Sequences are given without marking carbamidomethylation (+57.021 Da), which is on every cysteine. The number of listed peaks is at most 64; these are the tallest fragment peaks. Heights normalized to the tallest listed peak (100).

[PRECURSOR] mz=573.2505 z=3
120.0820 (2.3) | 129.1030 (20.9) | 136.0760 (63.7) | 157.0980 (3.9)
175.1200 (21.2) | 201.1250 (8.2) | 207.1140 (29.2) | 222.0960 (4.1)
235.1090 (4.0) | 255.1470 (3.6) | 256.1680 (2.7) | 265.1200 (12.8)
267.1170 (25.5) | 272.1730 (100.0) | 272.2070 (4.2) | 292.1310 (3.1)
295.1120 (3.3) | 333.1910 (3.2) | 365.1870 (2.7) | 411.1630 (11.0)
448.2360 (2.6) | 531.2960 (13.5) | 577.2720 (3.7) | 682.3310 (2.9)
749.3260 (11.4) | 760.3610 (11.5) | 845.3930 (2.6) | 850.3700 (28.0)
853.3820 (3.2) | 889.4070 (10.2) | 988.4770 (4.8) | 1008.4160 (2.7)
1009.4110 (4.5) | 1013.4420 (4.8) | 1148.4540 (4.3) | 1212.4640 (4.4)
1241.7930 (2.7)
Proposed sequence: AYGM(ox)SAFEYHGTDPR, fairly confident
PTMs: oxidation on M4 | Molecular formula: C75H104N20O25S | Calculated mass: 1716.7202 Da | Intensity explained: 54% | Bond coverage: 6 of 14 | Residues whose order the peaks leave open: A1-Y2, M4-E8, H10-D13
Peak annotations: 120.0820 = imm. F, 136.0760 = imm. Y, 175.1200 = y1, 207.1140 = a2, 235.1090 = b2, 255.1470 = y2-NH3, 272.1730 = y2, 292.1310 = b3, 411.1630 = internal-HGTD, 682.3310 = y6, 845.3930 = y7

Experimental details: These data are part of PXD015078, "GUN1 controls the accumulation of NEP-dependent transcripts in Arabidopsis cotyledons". Origin (species): Arabidopsis thaliana. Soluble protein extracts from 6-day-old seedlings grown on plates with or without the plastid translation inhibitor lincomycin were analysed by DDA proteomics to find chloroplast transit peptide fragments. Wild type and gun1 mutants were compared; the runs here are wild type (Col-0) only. Sample details: strain: Col-0; genotype: wild type; material: seedlings (cotyledons); treatment: lincomycin; time: 6 days after sowing; extract: soluble protein fraction. Proteolysis: trypsin. Instrument used: Q Exactive.